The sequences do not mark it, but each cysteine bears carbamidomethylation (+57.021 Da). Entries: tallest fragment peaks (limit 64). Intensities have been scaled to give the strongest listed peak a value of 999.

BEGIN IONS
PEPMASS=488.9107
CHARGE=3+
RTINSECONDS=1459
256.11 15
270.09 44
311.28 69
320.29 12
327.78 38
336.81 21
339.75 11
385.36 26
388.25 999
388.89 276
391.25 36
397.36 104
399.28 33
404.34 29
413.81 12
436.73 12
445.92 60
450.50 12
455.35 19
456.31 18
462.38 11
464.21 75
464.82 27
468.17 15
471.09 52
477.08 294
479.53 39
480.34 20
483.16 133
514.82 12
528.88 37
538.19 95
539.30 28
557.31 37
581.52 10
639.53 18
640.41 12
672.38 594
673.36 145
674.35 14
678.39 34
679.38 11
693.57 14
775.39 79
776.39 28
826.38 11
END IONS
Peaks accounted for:
327.78,b6-H2O++
336.81,b6++
385.36,b7++
388.25,y7-H2O++
391.25,y3+
397.36,y7++
399.28,b3+
464.21,b9++
483.16,prec-H2O+++
528.88,b10-H2O++
538.19,y4+
557.31,b5+
672.38,b6+
673.36,b6+ isotope
678.39,y6-H2O+
679.38,y6-H2O+ isotope
775.39,y7-H2O+
826.38,b8+
Putative IDs:
* RLEGTDPGTFSER (high, 99%)
Formula: C61H97N19O23; Precursor mass error: +6.7 ppm; Matched intensity: 68%; Backbone bonds with an ion: 7 of 12; Neutral mass: 1463.710 Da; Residues whose order the peaks leave open: R1-E3, G4-T5, S11-R13

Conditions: Experimental condition: run type: standard; material: synthetic tryptic peptide pool. Recorded with CID fragmentation (instrument: Orbitrap Fusion ETD). Expect fragment mass errors of up to 0.5 m/z. No biological sample was used; the peptides were synthesised.